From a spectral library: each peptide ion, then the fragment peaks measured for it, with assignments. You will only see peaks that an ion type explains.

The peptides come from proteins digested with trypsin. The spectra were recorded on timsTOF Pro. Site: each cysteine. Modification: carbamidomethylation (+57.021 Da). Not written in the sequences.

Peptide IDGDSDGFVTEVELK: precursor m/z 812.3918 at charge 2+
260.19 7 y2
286.14 7 b3
288.08 8 internal DGD
383.16 5 b4-H2O
389.24 10 y3
401.16 22 b4
407.15 5 internal SDGF
470.19 5 b5-H2O
488.20 7 b5
488.31 20 y4
585.21 11 b6-H2O
603.23 15 b6
617.35 15 y5
642.24 12 b7-H2O
660.25 10 b7
698.34 6 y13(2+)
718.40 100 y6
789.30 14 b8-H2O
803.89 14 precursor-NH3(2+)
807.32 12 b8
817.46 93 y7
906.38 7 b9
964.54 30 y8
1007.43 8 b10
1021.55 58 y9
1136.47 7 b11
1136.58 31 y10
1223.61 29 y11
1395.66 17 y13
1510.70 6 y14
1623.77 67 precursor
Probability: 99%

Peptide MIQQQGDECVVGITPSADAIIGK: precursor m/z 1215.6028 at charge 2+
317.22 1 y3
501.25 1 b4
501.33 1 y5
629.30 3 b5
686.33 1 b6
871.49 13 y9
930.39 1 b8
972.53 15 y10
1085.61 2 y11
1142.64 3 y12
1189.49 3 b10
1206.59 2 precursor-H2O(2+)
1241.71 3 y13
1288.56 4 b11
1458.67 4 b13
2058.01 2 y20
2186.06 3 y21
2430.19 100 precursor
Probability: 99%